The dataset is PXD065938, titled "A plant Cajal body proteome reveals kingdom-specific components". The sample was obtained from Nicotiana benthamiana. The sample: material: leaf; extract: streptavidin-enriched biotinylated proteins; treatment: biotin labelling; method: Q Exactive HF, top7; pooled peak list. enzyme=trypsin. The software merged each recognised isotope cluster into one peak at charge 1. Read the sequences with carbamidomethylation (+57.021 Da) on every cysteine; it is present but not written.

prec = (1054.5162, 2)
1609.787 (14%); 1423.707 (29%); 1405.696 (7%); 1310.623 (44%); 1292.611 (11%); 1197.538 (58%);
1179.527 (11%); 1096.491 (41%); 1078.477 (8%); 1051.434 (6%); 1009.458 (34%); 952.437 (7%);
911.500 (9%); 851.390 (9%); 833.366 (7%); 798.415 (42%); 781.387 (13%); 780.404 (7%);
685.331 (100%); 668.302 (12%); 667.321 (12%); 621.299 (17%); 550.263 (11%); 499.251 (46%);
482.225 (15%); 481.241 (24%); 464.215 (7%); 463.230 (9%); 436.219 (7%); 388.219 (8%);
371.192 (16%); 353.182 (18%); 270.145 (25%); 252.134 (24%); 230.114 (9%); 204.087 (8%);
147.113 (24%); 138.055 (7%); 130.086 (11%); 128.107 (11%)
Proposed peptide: QIQEWQ[+0.9840]GYYINYKVM[+15.9949]K - 0.60
Neutral mass: 2107.018 Da
Fragment assignments:
1609.787 (14%) "y12"; 1423.707 (29%) "y11"; 1405.696 (7%) "?"; 1310.623 (44%) "b10"; 1292.611 (11%) "b10-H2O"; 1197.538 (58%) "b9";
1179.527 (11%) "b9-H2O"; 1096.491 (41%) "?"; 1078.477 (8%) "?"; 1051.434 (6%) "?"; 1009.458 (34%) "?"; 952.437 (7%) "?";
911.500 (9%) "y7"; 851.390 (9%) "?"; 833.366 (7%) "?"; 798.415 (42%) "y6"; 781.387 (13%) "y6-NH3"; 780.404 (7%) "?";
685.331 (100%) "b5"; 668.302 (12%) "b5-NH3"; 667.321 (12%) "b5-H2O"; 621.299 (17%) "?"; 550.263 (11%) "?"; 499.251 (46%) "b4";
482.225 (15%) "b4-NH3"; 481.241 (24%) "b4-H2O"; 464.215 (7%) "?"; 463.230 (9%) "?"; 436.219 (7%) "?"; 388.219 (8%) "?";
371.192 (16%) "internal IQE"; 353.182 (18%) "b3-NH3"; 270.145 (25%) "?"; 252.134 (24%) "?"; 230.114 (9%) "?"; 204.087 (8%) "?";
147.113 (24%) "y1"; 138.055 (7%) "?"; 130.086 (11%) "y1-NH3"; 128.107 (11%) "?"